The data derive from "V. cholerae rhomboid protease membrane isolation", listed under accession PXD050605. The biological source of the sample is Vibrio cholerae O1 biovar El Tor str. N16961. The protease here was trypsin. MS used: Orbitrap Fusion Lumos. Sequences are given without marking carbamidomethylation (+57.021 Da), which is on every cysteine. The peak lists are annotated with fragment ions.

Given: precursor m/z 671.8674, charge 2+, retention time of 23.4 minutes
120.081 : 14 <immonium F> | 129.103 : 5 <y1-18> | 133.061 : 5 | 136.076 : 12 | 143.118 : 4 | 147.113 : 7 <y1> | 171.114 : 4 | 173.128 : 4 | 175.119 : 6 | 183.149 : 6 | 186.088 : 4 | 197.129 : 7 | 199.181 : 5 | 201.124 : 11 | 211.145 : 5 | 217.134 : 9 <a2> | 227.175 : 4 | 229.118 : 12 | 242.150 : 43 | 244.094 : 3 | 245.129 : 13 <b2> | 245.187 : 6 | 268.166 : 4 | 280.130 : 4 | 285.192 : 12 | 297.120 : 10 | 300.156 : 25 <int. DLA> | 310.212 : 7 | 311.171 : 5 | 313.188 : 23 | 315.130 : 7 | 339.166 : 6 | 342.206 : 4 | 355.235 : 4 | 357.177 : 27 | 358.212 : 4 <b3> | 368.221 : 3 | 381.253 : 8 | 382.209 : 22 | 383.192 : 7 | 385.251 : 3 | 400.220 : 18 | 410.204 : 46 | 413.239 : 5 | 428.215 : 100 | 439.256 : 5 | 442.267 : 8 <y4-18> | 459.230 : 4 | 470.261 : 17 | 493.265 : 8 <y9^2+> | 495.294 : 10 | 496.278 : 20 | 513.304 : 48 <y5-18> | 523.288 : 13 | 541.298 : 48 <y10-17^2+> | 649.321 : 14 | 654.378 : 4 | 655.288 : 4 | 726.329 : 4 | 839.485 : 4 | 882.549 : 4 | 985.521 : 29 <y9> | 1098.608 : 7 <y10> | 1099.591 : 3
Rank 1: FPLPEDLAEAIK
Confidence: 0.90
PTMs: none
Chemical formula: C63H99N13O19
Calculated mass: 1341.7180 Da
Error: +1.7 ppm
Explained intensity: 28%
Bonds covered: 3 of 11
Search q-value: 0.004
Source protein: Dual-action ribosomal maturation protein DarP (darP, Q9KP43)
Taxon: Vibrio cholerae
Neutral mass: 1341.720 Da